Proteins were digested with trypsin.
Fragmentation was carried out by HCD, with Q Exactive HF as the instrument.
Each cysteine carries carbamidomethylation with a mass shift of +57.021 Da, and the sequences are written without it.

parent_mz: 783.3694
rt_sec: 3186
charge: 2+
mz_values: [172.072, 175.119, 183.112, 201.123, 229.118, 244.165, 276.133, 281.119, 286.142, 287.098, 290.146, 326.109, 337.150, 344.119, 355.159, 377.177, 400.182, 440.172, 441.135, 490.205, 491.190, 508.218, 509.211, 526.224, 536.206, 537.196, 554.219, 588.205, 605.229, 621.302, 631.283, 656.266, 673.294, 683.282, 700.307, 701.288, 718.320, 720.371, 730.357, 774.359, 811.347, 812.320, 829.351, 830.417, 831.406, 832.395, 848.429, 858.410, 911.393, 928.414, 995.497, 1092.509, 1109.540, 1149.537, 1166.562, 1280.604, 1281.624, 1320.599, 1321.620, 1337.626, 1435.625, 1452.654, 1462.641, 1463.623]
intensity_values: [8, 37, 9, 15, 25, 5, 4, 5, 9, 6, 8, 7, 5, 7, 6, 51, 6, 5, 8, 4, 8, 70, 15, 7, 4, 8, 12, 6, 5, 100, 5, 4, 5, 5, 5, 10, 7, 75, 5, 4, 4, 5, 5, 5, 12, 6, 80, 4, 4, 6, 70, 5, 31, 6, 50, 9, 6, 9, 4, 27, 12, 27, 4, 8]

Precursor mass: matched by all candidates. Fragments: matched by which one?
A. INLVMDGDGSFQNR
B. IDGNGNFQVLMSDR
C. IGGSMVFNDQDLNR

Result: B, IDGNGNFQVLMSDR.

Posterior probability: 99%
Fragment ions: internal GN 172.072; y1 175.119; a2 201.123; b2 229.118; internal FQ 276.133; b3 286.142; internal DGN 287.098; y2 290.146; internal DGNG 344.119; y3 377.177; b4 400.182; y4-H2O 490.205; y4-NH3 491.190; y4 508.218; b6-NH3 554.219; y5 621.302; b7-H2O 700.307; b7-NH3 701.288; b7 718.320; y6 720.371; b8-NH3 829.351; y7-H2O 830.417; y7-NH3 831.406; y7 848.429; b9-NH3 928.414; y8 995.497; y9-NH3 1092.509; y9 1109.540; y10-NH3 1149.537; y10 1166.562; y11 1280.604; y12-NH3 1320.599; y12 1337.626; y13-NH3 1435.625; y13 1452.654